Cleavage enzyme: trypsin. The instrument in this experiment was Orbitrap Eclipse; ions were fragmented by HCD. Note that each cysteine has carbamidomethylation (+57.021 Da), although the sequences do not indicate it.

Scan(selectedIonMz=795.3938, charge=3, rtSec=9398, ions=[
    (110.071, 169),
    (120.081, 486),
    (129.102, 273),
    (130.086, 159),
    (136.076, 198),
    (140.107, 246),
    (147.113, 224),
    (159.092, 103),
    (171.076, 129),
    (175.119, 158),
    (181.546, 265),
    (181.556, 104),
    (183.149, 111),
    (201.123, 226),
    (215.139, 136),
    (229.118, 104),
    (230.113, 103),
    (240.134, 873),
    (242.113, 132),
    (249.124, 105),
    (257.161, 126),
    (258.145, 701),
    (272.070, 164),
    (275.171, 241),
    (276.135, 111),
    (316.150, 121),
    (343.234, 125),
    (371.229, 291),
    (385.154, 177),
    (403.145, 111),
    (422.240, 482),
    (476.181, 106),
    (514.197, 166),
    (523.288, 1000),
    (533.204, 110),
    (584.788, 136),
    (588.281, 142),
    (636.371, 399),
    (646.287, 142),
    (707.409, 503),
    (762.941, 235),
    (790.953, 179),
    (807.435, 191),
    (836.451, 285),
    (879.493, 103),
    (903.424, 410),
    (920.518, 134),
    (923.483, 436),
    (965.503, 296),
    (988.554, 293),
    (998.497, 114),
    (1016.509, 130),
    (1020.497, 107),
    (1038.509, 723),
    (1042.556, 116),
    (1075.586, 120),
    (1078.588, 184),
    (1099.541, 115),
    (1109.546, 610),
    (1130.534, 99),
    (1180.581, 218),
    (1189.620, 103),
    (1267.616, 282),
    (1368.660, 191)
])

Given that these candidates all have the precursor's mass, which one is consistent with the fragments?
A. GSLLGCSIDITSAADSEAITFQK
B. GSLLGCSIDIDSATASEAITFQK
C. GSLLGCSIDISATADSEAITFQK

Candidate A. The number of matched b and y ions is 18 for A, 14 for B and 16 for C.

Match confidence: firm
Annotated peaks:
120.081 → imm F
129.102 → y1-H2O
130.086 → y1-NH3
147.113 → y1
201.123 → SL internal
215.139 → IT internal
229.118 → ID internal
230.113 → SAA internal
240.134 → b3-H2O
249.124 → TF internal
257.161 → y2-H2O
258.145 → b3
275.171 → y2
276.135 → FQ internal
316.150 → SID internal
343.234 → a4
371.229 → b4
403.145 → ADSE internal
422.240 → y3
476.181 → CSID internal
523.288 → y4
588.281 → b6
636.371 → y5
707.409 → y6
836.451 → y7
903.424 → b9
923.483 → y8
998.497 → b10-H2O
1016.509 → b10
1020.497 → y9-H2O
1038.509 → y9
1099.541 → b11-H2O
1109.546 → y10
1180.581 → y11
1267.616 → y12
1368.660 → y13